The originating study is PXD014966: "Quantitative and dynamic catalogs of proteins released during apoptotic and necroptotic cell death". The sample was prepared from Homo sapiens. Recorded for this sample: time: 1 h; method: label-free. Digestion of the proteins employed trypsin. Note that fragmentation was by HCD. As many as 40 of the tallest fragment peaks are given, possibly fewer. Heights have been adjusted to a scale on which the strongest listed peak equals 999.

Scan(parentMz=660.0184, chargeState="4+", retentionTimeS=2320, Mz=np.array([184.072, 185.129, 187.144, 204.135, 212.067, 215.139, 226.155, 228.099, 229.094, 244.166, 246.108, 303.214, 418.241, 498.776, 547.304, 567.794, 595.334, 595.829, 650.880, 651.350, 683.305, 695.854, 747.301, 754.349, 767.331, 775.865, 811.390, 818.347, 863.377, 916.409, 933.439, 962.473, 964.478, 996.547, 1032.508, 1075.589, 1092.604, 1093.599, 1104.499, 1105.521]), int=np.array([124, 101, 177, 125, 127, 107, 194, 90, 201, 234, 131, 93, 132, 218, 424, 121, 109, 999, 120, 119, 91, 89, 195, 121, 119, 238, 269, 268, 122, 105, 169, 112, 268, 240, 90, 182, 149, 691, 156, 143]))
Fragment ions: 204.135 is y2; 747.301 is y7; 818.347 is y8; 767.331 is y14²⁺; 229.094 is b2; 754.349 is y8-CH4SO; 212.067 is b2-NH3
Putative peptide: NNFTC[+57.0215]VAC[+57.0215]HPTEDC[+57.0215]IASGHM[+15.9949]DGK
Confidence: tentative, 60%
Runners-up: -